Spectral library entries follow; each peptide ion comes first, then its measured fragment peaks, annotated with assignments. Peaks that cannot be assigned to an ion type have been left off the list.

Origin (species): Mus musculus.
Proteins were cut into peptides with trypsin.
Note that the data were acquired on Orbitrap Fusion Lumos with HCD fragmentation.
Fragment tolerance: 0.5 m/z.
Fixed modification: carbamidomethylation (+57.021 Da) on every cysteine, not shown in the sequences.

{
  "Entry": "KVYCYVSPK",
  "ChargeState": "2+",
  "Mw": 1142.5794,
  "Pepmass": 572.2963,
  "peaks": [[129.02, 427, "y1-H2O"], [147.19, 170, "y1"], [244.16, 122, "y2"], [331.11, 213, "y3"], [563.63, 1000, "parent-H2O^2"], [564.27, 437, "parent-NH3^2"], [916.45, 134, "y7"], [917.36, 101, "y7 M+1"]]
}
Est. probability: 0.95

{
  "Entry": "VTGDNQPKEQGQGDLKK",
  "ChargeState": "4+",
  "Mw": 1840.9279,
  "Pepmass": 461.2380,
  "peaks": [[129.12, 889, "y1-H2O"], [147.21, 388, "y1"], [173.09, 504, "a2"], [201.17, 230, "b2"], [388.18, 240, "y3"], [452.87, 638, "y12^3"], [560.23, 327, "y5"], [614.51, 1000, "y11^2"], [694.32, 244, "b7-H2O"], [735.62, 177, "y13^2"], [745.31, 176, "y7"], [793.09, 251, "y14^2"], [821.61, 287, "y15^2"]]
}
Est. probability: 0.99

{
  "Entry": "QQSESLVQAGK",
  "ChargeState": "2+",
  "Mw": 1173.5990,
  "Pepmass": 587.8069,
  "peaks": [[129.05, 226, "y1-H2O"], [147.12, 175, "y1"], [204.11, 132, "y2"], [239.12, 84, "b2-H2O"], [240.12, 130, "b2-NH3"], [275.16, 200, "y3"], [327.10, 97, "b3-NH3"], [386.16, 84, "y4-NH3"], [403.16, 159, "y4"], [502.31, 135, "y5"], [543.23, 77, "b5-NH3"], [560.25, 153, "b5"], [578.95, 1000, "parent-H2O^2"], [615.30, 102, "y6"], [655.33, 92, "b6-H2O"], [702.36, 214, "y7"], [703.31, 101, "y7 M+1"], [831.35, 86, "y8"], [918.43, 257, "y9"], [919.40, 127, "y9 M+1"]]
}
Est. probability: 0.99